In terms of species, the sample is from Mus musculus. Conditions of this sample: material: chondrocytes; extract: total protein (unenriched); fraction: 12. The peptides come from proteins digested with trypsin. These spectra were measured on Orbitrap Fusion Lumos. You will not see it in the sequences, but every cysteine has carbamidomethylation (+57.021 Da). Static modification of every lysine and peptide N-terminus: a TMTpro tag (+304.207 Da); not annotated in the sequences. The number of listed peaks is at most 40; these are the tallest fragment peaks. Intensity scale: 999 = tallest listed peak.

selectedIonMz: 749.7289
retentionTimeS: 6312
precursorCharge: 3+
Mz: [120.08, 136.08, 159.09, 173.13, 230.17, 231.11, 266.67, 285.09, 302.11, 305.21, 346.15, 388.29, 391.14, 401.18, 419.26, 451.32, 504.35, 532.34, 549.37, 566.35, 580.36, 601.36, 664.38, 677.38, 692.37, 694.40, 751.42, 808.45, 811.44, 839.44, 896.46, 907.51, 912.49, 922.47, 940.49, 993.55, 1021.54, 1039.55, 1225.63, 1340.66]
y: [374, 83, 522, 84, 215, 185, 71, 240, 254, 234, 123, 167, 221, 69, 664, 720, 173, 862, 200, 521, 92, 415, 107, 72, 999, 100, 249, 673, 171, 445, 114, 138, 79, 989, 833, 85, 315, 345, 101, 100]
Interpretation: NICFTVWDVGGQDK (0.99)
Formula: C88[13C]14H157N21[15N]4O29S | Theoretical neutral mass: 2246.1651 Da | Precursor error: -0.1 ppm | Intensity explained: 82% | Neutral mass: 2246.165 Da
Fragment assignments:
| m/z | ion |
|---|---|
| 120.08 | Imm-F |
| 159.09 | Imm-W |
| 302.11 | int WD |
| 305.21 | tag ion |
| 401.18 | int VWD |
| 419.26 | b1+ |
| 451.32 | y1+ |
| 504.35 | a2+ |
| 532.34 | b2+ |
| 566.35 | y2+ |
| 664.38 | a3+ |
| 677.38 | y3-NH3+ |
| 692.37 | b3+ |
| 694.40 | y3+ |
| 751.42 | y4+ |
| 808.45 | y5+ |
| 811.44 | a4+ |
| 839.44 | b4+ |
| 907.51 | y6+ |
| 912.49 | a5+ |
| 922.47 | b5-H2O+ |
| 940.49 | b5+ |
| 1021.54 | b6-H2O+ |
| 1039.55 | b6+ |
| 1225.63 | b7+ |
| 1340.66 | b8+ |